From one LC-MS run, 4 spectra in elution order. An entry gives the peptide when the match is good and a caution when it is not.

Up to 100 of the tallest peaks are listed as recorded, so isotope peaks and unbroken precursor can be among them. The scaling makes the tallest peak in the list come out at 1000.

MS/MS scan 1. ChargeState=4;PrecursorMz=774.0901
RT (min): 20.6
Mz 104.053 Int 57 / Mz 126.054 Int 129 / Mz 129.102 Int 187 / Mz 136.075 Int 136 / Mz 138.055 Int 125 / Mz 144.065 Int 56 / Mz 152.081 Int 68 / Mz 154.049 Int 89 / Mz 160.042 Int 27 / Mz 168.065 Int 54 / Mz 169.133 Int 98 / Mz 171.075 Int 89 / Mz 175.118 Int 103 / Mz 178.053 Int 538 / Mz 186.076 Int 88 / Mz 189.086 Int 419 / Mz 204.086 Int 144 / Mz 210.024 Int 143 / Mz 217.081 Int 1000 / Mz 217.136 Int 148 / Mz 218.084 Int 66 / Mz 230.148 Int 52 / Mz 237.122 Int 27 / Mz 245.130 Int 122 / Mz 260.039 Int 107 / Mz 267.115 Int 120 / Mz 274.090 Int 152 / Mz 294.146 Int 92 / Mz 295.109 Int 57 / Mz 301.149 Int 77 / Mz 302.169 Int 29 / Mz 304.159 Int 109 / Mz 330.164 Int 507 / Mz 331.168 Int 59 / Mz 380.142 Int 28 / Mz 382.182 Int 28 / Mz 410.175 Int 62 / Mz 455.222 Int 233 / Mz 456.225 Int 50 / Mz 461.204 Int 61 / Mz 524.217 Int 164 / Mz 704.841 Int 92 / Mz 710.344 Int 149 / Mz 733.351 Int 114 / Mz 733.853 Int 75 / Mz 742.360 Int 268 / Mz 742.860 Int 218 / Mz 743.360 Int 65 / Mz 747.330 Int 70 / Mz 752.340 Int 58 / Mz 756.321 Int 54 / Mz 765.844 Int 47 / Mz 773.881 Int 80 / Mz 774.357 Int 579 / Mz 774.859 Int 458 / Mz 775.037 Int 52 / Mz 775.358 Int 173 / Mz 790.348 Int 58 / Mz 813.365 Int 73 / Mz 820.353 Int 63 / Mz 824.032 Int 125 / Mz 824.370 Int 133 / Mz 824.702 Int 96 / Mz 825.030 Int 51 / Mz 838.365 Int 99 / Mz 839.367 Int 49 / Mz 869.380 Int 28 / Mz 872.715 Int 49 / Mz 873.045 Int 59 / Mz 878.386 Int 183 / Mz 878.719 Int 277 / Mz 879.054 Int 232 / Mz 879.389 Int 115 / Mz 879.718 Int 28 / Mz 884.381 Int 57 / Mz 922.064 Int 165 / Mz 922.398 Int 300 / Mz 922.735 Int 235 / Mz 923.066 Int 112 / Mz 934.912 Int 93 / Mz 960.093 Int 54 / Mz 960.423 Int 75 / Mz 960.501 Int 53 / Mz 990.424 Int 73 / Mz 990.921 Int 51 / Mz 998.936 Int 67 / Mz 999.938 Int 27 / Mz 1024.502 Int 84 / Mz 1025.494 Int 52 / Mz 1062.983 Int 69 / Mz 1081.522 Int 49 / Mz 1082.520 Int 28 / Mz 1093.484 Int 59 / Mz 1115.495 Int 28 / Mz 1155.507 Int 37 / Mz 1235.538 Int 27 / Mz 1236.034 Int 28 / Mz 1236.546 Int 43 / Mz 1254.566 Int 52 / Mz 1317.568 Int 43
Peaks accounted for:
m/z 104.053: imm(M)
m/z 136.075: imm(Y)
m/z 175.118: y1
m/z 189.086: a2
m/z 217.081: b2
m/z 217.136: internal IM-CO
m/z 218.084: b2 M+1
m/z 245.130: internal IM
m/z 267.115: internal MY-CO
m/z 295.109: internal MY
m/z 302.169: a3
m/z 304.159: y2
m/z 330.164: b3
m/z 331.168: b3 M+1
m/z 380.142: internal YTD
m/z 461.204: b4
m/z 704.841: y10^2+
m/z 733.351: y11^2+
m/z 733.853: y11^2+ M+1
m/z 756.321: b18^3+
m/z 790.348: y18^3+
m/z 813.365: y12^2+
m/z 824.032: y19^3+
m/z 824.370: y19^3+ M+1
m/z 824.702: y19^3+ M+2
m/z 825.030: y19^3+ M+3
m/z 878.386: y20^3+
m/z 878.719: y20^3+ M+1
m/z 879.054: y20^3+ M+2
m/z 879.389: y20^3+ M+3
m/z 922.064: y21^3+
m/z 922.398: y21^3+ M+1
m/z 922.735: y21^3+ M+2
m/z 923.066: y21^3+ M+3
m/z 934.912: y14^2+
m/z 990.424: y15-NH3^2+
m/z 990.921: y15-NH3^2+ M+1
m/z 998.936: y15^2+
m/z 1062.983: y16^2+
m/z 1235.538: y19^2+
m/z 1236.034: y19^2+ M+1
m/z 1236.546: y19^2+ M+2
Top candidate: SEIMYTDEKQDQC[+57.0215]GPLEK[+114.0317]QHEEER (confidence 70%)
Precursor neutral mass: 3092.331 Da

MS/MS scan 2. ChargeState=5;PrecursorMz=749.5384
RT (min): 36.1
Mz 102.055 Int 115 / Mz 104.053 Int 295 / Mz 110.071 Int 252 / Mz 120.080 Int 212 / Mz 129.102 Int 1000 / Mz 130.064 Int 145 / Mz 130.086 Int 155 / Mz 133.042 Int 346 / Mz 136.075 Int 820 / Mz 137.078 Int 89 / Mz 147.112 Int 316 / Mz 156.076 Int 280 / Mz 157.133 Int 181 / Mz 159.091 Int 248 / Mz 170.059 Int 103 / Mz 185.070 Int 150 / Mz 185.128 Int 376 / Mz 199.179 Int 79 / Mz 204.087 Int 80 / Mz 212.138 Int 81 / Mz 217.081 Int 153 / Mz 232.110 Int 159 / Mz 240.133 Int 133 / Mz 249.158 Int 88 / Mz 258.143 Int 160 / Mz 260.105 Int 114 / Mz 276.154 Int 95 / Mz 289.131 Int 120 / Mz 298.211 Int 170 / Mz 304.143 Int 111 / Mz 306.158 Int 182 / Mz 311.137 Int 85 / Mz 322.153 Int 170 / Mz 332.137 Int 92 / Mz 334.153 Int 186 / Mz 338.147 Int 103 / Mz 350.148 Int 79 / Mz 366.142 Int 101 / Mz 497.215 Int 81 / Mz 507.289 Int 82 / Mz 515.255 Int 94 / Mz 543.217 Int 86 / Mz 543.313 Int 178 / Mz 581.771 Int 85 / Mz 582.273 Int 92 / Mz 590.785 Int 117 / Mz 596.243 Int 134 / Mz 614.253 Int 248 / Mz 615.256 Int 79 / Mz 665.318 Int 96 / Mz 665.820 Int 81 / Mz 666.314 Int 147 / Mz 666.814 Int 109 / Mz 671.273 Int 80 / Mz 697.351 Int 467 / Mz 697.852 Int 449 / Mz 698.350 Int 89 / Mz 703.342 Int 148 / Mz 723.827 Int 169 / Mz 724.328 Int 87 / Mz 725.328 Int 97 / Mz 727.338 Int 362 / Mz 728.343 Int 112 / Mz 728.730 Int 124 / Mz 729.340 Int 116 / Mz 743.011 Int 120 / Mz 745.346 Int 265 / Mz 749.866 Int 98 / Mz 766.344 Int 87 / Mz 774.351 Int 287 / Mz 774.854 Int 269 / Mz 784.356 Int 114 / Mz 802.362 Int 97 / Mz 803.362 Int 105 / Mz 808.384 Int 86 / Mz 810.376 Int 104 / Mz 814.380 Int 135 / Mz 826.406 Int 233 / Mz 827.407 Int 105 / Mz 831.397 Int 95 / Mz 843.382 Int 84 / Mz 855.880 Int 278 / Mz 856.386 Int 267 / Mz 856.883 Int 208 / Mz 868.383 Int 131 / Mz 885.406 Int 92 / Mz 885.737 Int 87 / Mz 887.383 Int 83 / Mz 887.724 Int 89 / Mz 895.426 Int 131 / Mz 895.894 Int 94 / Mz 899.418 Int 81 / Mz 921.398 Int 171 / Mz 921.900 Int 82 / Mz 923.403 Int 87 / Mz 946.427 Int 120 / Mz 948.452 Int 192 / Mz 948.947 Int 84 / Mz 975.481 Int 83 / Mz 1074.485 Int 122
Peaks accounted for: no ion series assigned
Top candidate: none found
Precursor neutral mass: 3742.656 Da

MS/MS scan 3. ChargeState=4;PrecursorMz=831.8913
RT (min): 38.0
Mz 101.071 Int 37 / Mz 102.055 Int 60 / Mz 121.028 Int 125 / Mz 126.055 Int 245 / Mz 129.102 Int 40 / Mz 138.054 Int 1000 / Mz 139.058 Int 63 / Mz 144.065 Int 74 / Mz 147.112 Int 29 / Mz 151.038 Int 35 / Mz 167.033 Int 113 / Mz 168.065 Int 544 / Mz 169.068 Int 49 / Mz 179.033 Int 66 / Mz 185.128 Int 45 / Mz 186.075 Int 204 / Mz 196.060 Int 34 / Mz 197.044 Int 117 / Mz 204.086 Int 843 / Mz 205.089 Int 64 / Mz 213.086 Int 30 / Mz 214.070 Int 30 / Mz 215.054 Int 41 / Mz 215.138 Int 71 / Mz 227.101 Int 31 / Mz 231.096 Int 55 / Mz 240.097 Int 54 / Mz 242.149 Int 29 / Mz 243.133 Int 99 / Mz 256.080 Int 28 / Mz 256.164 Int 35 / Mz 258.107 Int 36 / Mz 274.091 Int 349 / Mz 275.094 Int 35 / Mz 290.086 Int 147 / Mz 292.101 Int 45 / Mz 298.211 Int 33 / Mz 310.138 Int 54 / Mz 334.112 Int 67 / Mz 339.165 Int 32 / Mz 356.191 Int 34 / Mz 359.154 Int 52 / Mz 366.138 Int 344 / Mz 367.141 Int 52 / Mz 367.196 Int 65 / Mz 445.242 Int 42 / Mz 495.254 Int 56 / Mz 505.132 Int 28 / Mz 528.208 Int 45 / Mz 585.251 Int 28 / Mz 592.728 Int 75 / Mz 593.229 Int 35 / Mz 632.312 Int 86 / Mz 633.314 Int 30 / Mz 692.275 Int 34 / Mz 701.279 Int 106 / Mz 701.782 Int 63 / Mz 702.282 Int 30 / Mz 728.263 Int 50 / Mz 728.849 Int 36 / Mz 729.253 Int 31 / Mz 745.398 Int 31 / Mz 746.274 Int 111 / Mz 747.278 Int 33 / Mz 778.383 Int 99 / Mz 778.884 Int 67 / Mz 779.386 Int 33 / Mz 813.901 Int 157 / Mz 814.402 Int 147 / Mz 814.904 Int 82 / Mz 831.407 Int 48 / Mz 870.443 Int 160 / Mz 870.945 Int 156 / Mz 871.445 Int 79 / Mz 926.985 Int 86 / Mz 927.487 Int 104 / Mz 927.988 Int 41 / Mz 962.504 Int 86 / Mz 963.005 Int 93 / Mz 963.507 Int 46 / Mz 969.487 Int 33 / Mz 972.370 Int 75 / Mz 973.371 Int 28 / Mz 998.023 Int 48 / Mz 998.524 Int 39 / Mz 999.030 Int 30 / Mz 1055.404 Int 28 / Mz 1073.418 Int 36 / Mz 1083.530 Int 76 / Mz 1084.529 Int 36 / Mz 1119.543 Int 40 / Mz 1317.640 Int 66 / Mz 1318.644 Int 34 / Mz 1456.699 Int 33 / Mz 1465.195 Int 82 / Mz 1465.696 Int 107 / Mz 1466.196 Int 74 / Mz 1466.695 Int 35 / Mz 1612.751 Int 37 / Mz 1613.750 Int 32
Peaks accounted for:
m/z 101.071: a1
m/z 102.055: imm(E)
m/z 129.102: y1-H2O
m/z 147.112: y1
m/z 242.149: b2
m/z 256.164: internal AAL
m/z 298.211: internal ALL
m/z 339.165: b3-NH3
m/z 356.191: b3
m/z 359.154: internal TEQ
m/z 367.196: y3
m/z 495.254: y4
m/z 505.132: internal NC[+57.0215]DD
m/z 585.251: internal PETEQ
m/z 632.312: y5
m/z 633.314: y5 M+1
m/z 728.263: b6-H2O
m/z 728.849: y12^2+
m/z 729.253: b6-NH3
m/z 745.398: y6
m/z 746.274: b6
m/z 747.278: b6 M+1
m/z 778.383: y13^2+
m/z 778.884: y13^2+ M+1
m/z 779.386: y13^2+ M+2
m/z 813.901: y14^2+
m/z 814.402: y14^2+ M+1
m/z 814.904: y14^2+ M+2
m/z 870.443: y15^2+
m/z 870.945: y15^2+ M+1
m/z 871.445: y15^2+ M+2
m/z 926.985: y16^2+
m/z 927.487: y16^2+ M+1
m/z 927.988: y16^2+ M+2
m/z 962.504: y17^2+
m/z 963.005: y17^2+ M+1
m/z 963.507: y17^2+ M+2
m/z 969.487: y8
m/z 972.370: b8
m/z 973.371: b8 M+1
m/z 998.023: y18^2+
m/z 998.524: y18^2+ M+1
m/z 999.030: y18^2+ M+2
m/z 1055.404: b9-H2O
m/z 1073.418: b9
m/z 1083.530: y9
m/z 1084.529: y9 M+1
m/z 1456.699: y12
Top candidate: QLNC[+57.0215]DDPETEQAALLAVD[-18.0106]YINSHIHQGYK (confidence 85%)
Explained intensity: 32%
Cleavages seen: 19 of 28
From protein: Alpha-2-HS-glycoprotein (AHSG, A0A5F5Q0V8)
Taxon: Equus caballus
Precursor neutral mass: 3323.536 Da

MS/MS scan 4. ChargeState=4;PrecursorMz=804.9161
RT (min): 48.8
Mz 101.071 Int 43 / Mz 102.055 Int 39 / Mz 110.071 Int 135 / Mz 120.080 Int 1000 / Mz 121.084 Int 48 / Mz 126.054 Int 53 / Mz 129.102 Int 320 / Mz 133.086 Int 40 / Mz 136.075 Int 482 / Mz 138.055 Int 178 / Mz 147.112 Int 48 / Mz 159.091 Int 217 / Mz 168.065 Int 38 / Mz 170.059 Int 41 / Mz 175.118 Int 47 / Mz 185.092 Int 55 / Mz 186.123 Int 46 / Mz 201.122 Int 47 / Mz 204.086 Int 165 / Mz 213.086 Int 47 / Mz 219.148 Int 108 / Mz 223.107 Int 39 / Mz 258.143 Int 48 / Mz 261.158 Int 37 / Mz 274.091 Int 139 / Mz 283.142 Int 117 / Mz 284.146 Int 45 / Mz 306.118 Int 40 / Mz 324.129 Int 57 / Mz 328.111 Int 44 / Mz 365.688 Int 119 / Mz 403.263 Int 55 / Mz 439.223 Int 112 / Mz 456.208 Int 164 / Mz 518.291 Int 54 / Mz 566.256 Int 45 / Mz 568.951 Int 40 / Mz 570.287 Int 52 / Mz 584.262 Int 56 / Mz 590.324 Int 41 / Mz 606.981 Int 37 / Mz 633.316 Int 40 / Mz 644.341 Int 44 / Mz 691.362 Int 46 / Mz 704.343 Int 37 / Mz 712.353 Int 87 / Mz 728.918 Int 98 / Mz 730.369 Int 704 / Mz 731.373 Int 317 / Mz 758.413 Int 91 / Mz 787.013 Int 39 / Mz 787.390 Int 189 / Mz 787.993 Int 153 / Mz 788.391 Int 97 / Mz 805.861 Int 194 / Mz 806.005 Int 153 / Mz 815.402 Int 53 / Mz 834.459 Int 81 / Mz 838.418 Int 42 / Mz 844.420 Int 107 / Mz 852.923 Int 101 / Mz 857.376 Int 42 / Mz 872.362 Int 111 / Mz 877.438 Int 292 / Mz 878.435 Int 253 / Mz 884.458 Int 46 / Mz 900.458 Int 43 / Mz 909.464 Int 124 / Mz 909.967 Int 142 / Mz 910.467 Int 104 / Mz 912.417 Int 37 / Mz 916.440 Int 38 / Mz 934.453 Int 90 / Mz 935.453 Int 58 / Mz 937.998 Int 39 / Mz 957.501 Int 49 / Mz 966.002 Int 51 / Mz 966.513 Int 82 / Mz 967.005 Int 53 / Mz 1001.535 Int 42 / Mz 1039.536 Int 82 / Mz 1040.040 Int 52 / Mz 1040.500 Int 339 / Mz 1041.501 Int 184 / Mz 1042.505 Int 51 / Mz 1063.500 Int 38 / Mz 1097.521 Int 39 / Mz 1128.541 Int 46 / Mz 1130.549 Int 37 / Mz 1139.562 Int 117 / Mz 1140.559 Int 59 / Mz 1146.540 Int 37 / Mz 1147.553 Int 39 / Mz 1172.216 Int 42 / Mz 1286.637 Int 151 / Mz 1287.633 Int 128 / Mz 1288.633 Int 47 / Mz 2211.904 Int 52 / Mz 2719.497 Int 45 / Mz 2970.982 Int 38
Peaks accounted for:
m/z 101.071: imm(Q)
m/z 102.055: a1
m/z 110.071: imm(H)
m/z 120.080: imm(F)
m/z 121.084: imm(F) M+1
m/z 129.102: y1-H2O
m/z 136.075: imm(Y)
m/z 147.112: y1
m/z 159.091: imm(W)
m/z 185.092: internal PS
m/z 201.122: internal SI
m/z 213.086: internal DP
m/z 258.143: y2-NH3
m/z 261.158: internal LF
m/z 306.118: b2-H2O
m/z 324.129: b2
m/z 328.111: internal PDD
m/z 365.688: b6^2+
m/z 403.263: y3
m/z 439.223: y7^2+
m/z 456.208: internal PDDK
m/z 518.291: y4
m/z 568.951: b14^3+
m/z 570.287: y9^2+
m/z 584.262: internal PDDKQ
m/z 633.316: y5
m/z 644.341: b16^3+
m/z 691.362: y11-H2O^2+
m/z 704.343: b11^2+
m/z 712.353: b6-H2O
m/z 852.923: b14^2+
m/z 877.438: y7
m/z 878.435: y7 M+1
m/z 900.458: b22^3+
m/z 909.464: b15^2+
m/z 909.967: b15^2+ M+1
m/z 910.467: b15^2+ M+2
m/z 916.440: b7
m/z 957.501: b16-NH3^2+
m/z 966.002: b16^2+
m/z 1039.536: b17^2+
m/z 1040.040: b17^2+ M+1
m/z 1040.500: y8
m/z 1041.501: y8 M+1
m/z 1042.505: y8 M+2
m/z 1063.500: b8
m/z 1139.562: y9
m/z 1140.559: y9 M+1
m/z 1146.540: b9-H2O
m/z 1147.553: b9-H2O M+1
m/z 1286.637: y10
m/z 1287.633: y10 M+1
m/z 1288.633: y10 M+2
Top candidate: EH[+57.0215]IGHVWFTKDPSIILFVYFPDDKQK (confidence 60%); else E[+57.0215]HIGHVWFTKDPSIILFVYFPDDKQK (confidence 5%); else [+57.0215]-EHIGHVWFTKDPSIILFVYFPDDKQK (confidence 5%)
The site of the modification is ambiguous.
Precursor neutral mass: 3215.635 Da

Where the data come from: Material from Equus caballus was analysed. The study compares the protein composition and the site-specific N-glycosylation of four commercial pregnant mare serum gonadotropin (equine chorionic gonadotropin) products by proteomics. Each product is one run, analysed for protein identification and glycopeptides. Sample details: material: pregnant mare serum gonadotropin product; product: company A. The digesting enzyme was trypsin. MS used: Q Exactive.